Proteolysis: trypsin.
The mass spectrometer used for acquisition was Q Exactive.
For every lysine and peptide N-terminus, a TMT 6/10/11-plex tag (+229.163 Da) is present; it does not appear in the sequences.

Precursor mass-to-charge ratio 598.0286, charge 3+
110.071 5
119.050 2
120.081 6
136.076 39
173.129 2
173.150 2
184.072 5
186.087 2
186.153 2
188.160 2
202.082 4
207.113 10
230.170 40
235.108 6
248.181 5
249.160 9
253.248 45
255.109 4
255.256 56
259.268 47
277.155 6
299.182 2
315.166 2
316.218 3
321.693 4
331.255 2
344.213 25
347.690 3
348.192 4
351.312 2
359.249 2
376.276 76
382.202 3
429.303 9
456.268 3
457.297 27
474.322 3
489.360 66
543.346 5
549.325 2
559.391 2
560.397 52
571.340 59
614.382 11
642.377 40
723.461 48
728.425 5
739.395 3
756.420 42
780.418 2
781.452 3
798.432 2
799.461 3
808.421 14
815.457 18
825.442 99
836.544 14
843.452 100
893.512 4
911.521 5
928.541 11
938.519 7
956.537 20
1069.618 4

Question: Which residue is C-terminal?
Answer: Lysine (K).

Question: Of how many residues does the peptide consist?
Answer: It has 12 residues.

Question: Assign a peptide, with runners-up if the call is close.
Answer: NLNANSIIYALK
Match probability: 0.99

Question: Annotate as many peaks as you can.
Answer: 843.452 b6 | 825.442 b6-H2O | 376.276 y1 | 489.360 y2 | 571.340 b3 | 560.397 y3 | 723.461 y4 | 756.420 b5 | 230.170 tag ion | 642.377 b4 | 136.076 Imm-Y | 457.297 b2 | 344.213 b1 | 956.537 b7 | 815.457 a6 | 836.544 y5 | 614.382 a4 | 928.541 a7 | 207.113 internal YA-CO | 429.303 a2 | 249.160 internal IY-CO | 938.519 b7-H2O | 235.108 internal YA | 277.155 internal IY | 184.072 internal NS-H2O | 543.346 a3 | 728.425 a5 | 1069.618 b8 | 202.082 internal NS | 348.192 internal IYA | 739.395 b5-NH3 | 316.218 a1 | 186.087 internal NA | 359.249 y1-NH3 | 315.166 internal NSI

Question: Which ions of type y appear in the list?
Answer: y1, y2, y3, y4 and y5.

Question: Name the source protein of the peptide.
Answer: Legumin A2 (LEGA2, P15838, Pisum sativum), residues 400 to 411 (shared; other genes: 5).